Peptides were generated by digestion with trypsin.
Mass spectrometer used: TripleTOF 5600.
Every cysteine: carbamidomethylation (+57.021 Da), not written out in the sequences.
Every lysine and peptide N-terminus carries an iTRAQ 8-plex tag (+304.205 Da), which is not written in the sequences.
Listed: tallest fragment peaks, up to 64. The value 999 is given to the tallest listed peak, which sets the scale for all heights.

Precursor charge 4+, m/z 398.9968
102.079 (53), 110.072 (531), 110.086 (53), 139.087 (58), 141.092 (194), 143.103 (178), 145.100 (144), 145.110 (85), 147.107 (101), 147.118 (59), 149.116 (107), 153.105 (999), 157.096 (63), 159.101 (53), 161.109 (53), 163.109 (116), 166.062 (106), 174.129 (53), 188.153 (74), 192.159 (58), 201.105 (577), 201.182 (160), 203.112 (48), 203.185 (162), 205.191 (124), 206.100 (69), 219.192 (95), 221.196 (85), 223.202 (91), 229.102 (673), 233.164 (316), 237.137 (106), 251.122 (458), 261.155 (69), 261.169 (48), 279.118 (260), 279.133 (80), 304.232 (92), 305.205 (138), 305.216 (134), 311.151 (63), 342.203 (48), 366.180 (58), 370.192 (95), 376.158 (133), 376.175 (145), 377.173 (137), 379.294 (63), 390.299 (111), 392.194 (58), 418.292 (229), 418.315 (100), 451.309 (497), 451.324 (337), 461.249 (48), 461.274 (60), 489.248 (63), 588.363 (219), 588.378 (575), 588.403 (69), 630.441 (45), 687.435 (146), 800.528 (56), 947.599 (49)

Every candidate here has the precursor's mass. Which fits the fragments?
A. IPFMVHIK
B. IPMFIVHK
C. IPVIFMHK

It's B: IPMFIVHK. The b and y ion matches total 3 for A, 6 for B and 3 for C.

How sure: near certain
Peaks accounted for: 451.32 y1; 588.38 y2; 687.44 y3; 800.53 y4; 947.60 y5; 418.29 b1; 390.30 a1; 110.07 Imm-H